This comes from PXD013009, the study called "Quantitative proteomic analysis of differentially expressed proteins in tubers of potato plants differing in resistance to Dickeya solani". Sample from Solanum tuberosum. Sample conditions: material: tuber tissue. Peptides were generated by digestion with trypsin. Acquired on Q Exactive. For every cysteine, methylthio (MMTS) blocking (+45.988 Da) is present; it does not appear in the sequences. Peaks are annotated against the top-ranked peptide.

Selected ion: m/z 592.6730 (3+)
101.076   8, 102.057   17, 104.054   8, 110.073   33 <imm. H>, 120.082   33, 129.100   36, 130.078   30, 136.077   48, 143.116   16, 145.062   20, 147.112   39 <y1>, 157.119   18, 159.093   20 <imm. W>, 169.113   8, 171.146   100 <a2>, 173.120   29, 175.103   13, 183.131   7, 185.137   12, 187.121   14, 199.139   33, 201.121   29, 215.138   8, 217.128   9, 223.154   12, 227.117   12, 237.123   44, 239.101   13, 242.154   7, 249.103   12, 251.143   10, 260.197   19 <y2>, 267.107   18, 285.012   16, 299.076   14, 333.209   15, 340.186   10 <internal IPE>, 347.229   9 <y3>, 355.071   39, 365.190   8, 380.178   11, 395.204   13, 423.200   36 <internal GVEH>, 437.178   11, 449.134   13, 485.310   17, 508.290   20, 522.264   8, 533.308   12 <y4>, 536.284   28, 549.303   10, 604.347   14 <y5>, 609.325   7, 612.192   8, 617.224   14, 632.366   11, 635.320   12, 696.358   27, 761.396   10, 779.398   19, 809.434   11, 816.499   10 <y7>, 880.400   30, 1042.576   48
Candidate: VVGVEHIPELVAWSIK
Confidence: fairly high
Alternative assignments: none found
Modifications: none | Intensity explained: 24% | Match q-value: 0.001 | Observed mass: 1774.997 Da | Order not shown by the fragments: V1-E9, L10-V11